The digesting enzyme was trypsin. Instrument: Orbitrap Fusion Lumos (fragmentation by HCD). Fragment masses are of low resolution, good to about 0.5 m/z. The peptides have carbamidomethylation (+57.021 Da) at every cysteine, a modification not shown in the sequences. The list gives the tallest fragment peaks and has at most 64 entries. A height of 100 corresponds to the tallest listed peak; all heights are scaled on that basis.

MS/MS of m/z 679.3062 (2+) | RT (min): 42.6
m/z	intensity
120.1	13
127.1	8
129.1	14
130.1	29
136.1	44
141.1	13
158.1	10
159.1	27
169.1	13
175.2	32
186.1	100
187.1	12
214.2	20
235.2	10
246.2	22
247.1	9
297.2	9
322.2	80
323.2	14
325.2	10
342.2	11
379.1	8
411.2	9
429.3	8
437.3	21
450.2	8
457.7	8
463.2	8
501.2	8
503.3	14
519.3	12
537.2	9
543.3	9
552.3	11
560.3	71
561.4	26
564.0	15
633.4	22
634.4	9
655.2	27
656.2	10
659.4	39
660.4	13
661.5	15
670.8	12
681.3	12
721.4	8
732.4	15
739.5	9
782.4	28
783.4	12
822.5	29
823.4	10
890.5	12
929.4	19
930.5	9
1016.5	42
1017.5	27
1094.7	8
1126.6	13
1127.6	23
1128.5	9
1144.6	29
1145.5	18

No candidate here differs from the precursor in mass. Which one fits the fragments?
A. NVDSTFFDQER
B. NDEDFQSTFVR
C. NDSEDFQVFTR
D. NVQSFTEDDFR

(D)

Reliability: very strong, 99%
Assigned peaks:
- 175.2: y1 +R
- 322.2: y2 +F
- 437.3: y3 +D
- 552.3: y4 +D
- 681.3: y5 +E
- 782.4: y6 +T
- 929.4: y7 +F
- 1016.5: y8 +S
- 1144.6: y9 +Q
- 214.2: b2 +NV
- 342.2: b3 +Q
- 429.3: b4 +S
- 158.1: y1-NH3
- 1126.6: y9-H2O
- 325.2: b3-NH3
- 411.2: b4-H2O
- 659.4: b6-H2O
- 186.1: a2
- 120.1: imm(F)
- 660.4: b6-H2O 13C
- 783.4: y6 13C
- 930.5: y7 13C
- 1017.5: y8 13C
- 1145.5: y9 13C